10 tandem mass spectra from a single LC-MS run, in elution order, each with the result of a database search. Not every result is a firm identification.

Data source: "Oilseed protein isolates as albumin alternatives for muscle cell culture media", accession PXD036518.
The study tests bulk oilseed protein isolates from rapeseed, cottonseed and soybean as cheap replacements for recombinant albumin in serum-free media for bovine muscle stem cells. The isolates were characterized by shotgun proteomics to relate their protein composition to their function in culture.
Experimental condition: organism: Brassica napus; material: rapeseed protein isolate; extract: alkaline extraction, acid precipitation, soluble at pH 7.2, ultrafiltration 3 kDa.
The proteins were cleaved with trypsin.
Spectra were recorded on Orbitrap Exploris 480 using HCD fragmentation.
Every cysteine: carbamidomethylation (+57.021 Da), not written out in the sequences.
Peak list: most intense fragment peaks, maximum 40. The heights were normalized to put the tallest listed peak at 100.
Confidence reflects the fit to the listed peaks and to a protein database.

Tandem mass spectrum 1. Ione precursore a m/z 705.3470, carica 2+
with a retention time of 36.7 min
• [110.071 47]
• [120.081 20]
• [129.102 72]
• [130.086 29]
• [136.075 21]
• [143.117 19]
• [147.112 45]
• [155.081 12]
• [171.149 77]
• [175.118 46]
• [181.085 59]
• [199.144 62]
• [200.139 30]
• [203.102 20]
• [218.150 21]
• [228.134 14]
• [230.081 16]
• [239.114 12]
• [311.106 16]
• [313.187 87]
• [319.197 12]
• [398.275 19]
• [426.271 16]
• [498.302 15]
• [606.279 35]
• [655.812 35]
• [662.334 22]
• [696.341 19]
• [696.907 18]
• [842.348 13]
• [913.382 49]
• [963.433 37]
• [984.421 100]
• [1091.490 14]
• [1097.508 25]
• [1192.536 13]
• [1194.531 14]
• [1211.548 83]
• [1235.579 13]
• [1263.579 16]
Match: VVNIAAEEDQTAK + a sodium ion in place of a proton (+21.982 Da) (site open)
P(correct): 90%
Other contenders: none found
Fragment assignments: 129.102 y1-H2O, 130.086 y1-NH3, 147.112 y1, 171.149 a2, 199.144 b2, 200.139 y2-H2O, 218.150 y2, 228.134 int(NI), 313.187 b3, 319.197 y3, 398.275 a4, 426.271 b4, 606.279 y11^2+, 655.812 y12^2+, 696.341 precursor-H2O^2+, 842.348 y7, 913.382 y8, 963.433 b9, 984.421 y9, 1091.490 b10, 1097.508 y10, 1192.536 b11, 1194.531 y11-NH3, 1211.548 y11, 1235.579 a12, 1263.579 b12

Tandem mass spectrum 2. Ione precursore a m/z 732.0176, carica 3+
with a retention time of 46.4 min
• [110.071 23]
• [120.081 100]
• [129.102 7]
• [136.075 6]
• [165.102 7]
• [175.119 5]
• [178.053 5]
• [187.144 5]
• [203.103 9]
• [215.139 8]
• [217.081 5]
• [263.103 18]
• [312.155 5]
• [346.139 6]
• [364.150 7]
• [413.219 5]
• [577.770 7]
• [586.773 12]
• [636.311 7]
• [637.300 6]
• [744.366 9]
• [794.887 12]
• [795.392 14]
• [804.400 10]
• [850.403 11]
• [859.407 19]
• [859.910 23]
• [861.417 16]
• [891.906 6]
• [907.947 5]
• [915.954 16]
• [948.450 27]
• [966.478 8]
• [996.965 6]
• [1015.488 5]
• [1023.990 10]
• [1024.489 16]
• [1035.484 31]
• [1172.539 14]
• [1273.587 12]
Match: FN(deam)TIETTLTHSSGPASYGGPR
P(correct): 98%
Other contenders: none found
Precursor error: -1.3 ppm | Bonds covered: 15 of 20 | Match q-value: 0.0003 | Order taken from the database: T6-L8, S16-G18, G19-P20
Fragment assignments: 110.071 imm. H, 120.081 imm. F, 136.075 imm. Y, 165.102 y3^2+, 175.119 y1, 187.144 int(TI-CO), 203.103 int(TT), 215.139 int(TI), 217.081 int(N(deam)T), 263.103 b2, 346.139 b3-H2O, 364.150 b3, 577.770 y12-H2O^2+, 586.773 y12^2+, 636.311 y6, 637.300 y13^2+, 744.366 b14^2+, 794.887 y16^2+, 795.392 y16^2+ isotope, 804.400 y8, 850.403 y17-H2O^2+, 859.407 y17^2+, 859.910 y17^2+ isotope, 861.417 y9, 915.954 y18^2+, 948.450 y10, 966.478 y19^2+, 1015.488 y20-NH3^2+, 1023.990 y20^2+, 1024.489 y20^2+ isotope, 1035.484 y11, 1172.539 y12, 1273.587 y13

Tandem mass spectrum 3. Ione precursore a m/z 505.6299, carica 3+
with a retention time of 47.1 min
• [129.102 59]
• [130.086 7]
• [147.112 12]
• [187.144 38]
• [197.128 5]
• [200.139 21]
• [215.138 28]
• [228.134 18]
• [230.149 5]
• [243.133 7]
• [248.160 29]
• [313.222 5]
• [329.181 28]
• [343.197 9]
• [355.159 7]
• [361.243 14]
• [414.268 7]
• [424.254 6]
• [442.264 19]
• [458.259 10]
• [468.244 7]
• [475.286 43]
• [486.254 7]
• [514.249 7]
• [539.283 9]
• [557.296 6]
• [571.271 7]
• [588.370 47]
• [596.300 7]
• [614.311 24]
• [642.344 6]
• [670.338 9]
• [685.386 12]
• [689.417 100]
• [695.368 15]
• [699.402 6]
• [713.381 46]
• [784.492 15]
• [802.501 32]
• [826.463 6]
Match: AKLEN(deam)GVLTINLTK
P(correct): 99%
Other contenders: none found
Precursor error: -2.4 ppm | Bonds covered: 12 of 13 | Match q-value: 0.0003 | Order taken from the database: A1-K2
Fragment assignments: 129.102 y1-H2O, 130.086 y1-NH3, 147.112 y1, 187.144 int(LT-CO), 197.128 int(LT-H2O), 200.139 b2, 215.138 int(LT), 228.134 int(IN), 230.149 y2-H2O, 243.133 int(LE), 248.160 y2, 313.222 b3, 329.181 int(TIN), 361.243 y3, 414.268 a4, 424.254 b4-H2O, 442.264 b4, 458.259 y4-NH3, 475.286 y4, 486.254 int(KLEN(deam)), 539.283 b5-H2O, 557.296 b5, 588.370 y5, 596.300 b6-H2O, 614.311 b6, 685.386 a7, 689.417 y6, 695.368 b7-H2O, 713.381 b7, 784.492 y7-H2O, 802.501 y7, 826.463 b8

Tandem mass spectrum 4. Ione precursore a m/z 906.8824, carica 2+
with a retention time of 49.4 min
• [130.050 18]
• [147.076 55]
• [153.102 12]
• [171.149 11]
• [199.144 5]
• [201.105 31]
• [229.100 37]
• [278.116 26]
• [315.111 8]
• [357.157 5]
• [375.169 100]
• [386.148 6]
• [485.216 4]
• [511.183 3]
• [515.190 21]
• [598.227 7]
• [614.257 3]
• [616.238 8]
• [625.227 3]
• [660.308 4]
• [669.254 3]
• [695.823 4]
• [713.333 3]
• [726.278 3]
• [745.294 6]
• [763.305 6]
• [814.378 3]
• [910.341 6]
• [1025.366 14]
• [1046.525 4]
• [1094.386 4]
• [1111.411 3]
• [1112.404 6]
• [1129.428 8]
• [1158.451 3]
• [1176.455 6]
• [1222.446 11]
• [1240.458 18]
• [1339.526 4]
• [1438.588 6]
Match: VVPGCAETFM(ox)DSQPMQ
P(correct): 90%
Other contenders: none found
Precursor error: -1.4 ppm | Bonds covered: 6 of 15 | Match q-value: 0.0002 | Order taken from the database: P3-E7, F9-Q13
Fragment assignments: 130.050 y1-NH3, 147.076 y1, 171.149 a2, 199.144 b2, 201.105 int(PM-CO), 229.100 int(PM), 278.116 y2, 315.111 int(PGC), 357.157 y3-H2O, 375.169 y3, 386.148 int(PGCA), 485.216 y4-H2O, 511.183 int(TFM(ox)D), 515.190 int(PGCAE), 616.238 int(PGCAET), 713.333 b7, 814.378 b8, 1438.588 b13

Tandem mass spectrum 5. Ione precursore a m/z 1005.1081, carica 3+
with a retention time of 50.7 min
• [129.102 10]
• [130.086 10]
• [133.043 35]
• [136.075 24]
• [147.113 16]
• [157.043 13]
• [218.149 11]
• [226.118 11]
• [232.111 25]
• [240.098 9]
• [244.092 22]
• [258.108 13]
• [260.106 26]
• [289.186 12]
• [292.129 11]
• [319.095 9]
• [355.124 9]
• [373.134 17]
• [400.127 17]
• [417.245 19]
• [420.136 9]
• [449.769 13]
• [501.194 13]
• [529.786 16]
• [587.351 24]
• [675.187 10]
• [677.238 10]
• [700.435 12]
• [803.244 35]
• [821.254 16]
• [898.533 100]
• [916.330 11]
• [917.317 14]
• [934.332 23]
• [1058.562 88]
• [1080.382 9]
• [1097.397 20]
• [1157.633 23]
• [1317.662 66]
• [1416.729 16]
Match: EQCCNELYQEDQVCVCPTLK(ac)QAAK
P(correct): 90%
Other contenders: none found
Precursor error: -2.0 ppm | Bonds covered: 15 of 23 | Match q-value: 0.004 | Order taken from the database: E1-Q2, C3-E6, Q9-Q12, P17-T18
Fragment assignments: 129.102 y1-H2O, 130.086 y1-NH3, 133.043 imm. C(cam), 136.075 imm. Y, 147.113 y1, 218.149 y2, 232.111 int(VC-CO), 240.098 b2-H2O, 244.092 int(NE), 258.108 b2, 260.106 int(VC), 289.186 y3, 292.129 int(YQ), 355.124 int(QED-H2O), 373.134 int(QED), 400.127 b3-H2O, 417.245 y4, 420.136 int(CVC), 449.769 y8^2+, 501.194 int(QEDQ), 529.786 y9^2+, 587.351 y5, 675.187 b5-NH3, 700.435 y6, 803.244 b6-H2O, 821.254 b6, 898.533 y8, 916.330 b7-H2O, 917.317 b7-NH3, 934.332 b7, 1058.562 y9, 1080.382 b8-NH3, 1097.397 b8, 1157.633 y10, 1317.662 y11, 1416.729 y12

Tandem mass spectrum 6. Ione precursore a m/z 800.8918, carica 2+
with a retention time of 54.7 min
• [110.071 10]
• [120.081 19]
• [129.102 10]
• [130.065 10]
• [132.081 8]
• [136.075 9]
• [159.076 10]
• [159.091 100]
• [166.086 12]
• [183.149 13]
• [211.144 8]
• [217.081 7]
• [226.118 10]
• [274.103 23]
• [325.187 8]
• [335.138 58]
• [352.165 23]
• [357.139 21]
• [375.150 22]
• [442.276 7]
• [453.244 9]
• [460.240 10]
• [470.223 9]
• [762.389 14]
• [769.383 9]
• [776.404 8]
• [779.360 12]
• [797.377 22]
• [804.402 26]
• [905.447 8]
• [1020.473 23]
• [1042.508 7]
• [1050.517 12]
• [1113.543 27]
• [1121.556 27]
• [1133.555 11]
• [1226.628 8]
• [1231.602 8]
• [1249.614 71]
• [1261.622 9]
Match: TGDTIATHPGVAQWF
P(correct): 99%
Other contenders: none found
Precursor error: +0.6 ppm | Bonds covered: 10 of 14 | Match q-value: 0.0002 | Order taken from the database: T1-G2, T7-H8, P9-V11
Fragment assignments: 110.071 imm. H, 120.081 imm. F, 159.076 b2, 159.091 imm. W, 166.086 y1, 217.081 int(DT), 274.103 b3, 325.187 int(PGVA), 352.165 y2, 357.139 b4-H2O, 375.150 b4, 453.244 int(PGVAQ), 470.223 b5-H2O, 769.383 a8, 779.360 b8-H2O, 797.377 b8, 804.402 y7, 1042.508 y9, 1050.517 b11, 1113.543 y10, 1121.556 b12, 1226.628 y11, 1231.602 b13-H2O, 1249.614 b13

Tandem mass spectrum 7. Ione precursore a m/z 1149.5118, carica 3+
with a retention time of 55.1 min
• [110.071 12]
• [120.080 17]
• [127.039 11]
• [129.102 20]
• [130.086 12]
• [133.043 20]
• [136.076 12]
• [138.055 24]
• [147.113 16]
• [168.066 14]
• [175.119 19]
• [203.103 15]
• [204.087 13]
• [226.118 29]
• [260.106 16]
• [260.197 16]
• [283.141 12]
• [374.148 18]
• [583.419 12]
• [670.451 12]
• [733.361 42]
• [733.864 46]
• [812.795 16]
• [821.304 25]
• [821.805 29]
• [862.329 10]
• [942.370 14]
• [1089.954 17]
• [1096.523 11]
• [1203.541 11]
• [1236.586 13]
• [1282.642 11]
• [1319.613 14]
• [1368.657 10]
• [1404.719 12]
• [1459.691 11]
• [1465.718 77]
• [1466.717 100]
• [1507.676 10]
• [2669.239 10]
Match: KSEEFDESSDEENDVAAVPSCCGFSSPLLIK
P(correct): 60%
Other contenders: none found
Fragment assignments: 120.080 imm. F, 129.102 y1-H2O, 130.086 y1-NH3, 133.043 imm. C(cam), 147.113 y1, 260.197 y2, 583.419 y5, 670.451 y6, 733.361 y13^2+, 733.864 y13^2+ isotope, 812.795 b14-NH3^2+, 821.304 b14^2+, 821.805 b14^2+ isotope, 862.329 b15-NH3^2+, 1368.657 y12, 1465.718 y13, 1466.717 y13 isotope

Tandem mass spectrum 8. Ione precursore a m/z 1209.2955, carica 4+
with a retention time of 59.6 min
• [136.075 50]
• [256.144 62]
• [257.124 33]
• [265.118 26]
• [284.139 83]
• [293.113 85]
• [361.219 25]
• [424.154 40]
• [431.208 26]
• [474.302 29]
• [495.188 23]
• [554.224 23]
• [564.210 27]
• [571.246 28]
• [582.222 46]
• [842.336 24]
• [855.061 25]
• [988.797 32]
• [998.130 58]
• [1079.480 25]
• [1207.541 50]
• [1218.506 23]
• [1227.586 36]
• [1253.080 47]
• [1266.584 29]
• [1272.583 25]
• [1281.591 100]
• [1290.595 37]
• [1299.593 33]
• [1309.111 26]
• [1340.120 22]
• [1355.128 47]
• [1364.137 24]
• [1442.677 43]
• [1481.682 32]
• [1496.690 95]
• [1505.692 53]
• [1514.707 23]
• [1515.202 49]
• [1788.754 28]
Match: not identified

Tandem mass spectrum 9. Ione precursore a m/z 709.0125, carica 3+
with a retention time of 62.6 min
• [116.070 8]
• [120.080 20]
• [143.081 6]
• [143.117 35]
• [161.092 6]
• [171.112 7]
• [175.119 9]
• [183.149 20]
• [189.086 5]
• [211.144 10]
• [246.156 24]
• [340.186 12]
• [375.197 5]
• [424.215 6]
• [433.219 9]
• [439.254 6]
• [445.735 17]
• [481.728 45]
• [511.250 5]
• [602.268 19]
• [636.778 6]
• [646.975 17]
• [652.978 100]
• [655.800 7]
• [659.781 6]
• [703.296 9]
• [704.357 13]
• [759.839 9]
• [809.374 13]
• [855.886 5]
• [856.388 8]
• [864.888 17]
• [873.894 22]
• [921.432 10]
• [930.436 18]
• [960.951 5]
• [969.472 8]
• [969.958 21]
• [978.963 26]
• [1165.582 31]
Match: STFGSPFNLLTQDAIYSNK and a sodium ion in place of a proton (+21.982 Da), position not fixed by the fragments
P(correct): 25%
Other contenders: none found
Fragment assignments: 120.080 imm. F, 161.092 a2, 189.086 b2, 511.250 y4, 1165.582 b11

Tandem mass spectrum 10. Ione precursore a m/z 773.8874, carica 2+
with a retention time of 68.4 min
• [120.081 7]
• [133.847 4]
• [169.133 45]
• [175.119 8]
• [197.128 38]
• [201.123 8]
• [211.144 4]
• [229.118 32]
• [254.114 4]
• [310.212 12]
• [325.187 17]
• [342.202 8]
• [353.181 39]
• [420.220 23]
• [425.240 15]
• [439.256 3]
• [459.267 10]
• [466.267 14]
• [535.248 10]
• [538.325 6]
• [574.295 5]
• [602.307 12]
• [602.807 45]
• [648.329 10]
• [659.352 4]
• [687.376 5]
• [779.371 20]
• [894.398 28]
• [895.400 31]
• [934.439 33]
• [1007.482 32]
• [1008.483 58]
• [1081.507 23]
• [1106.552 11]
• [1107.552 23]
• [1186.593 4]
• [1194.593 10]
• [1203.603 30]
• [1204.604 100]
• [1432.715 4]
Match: VN(-nh3)GVLFCSLDGNLR
P(correct): 70%
Other contenders: none found
Fragment assignments: 120.081 imm. F, 175.119 y1, 254.114 b3, 325.187 a4, 353.181 b4, 459.267 y4, 466.267 b5, 574.295 y5, 687.376 y6, 934.439 y8, 1081.507 y9, 1194.593 y10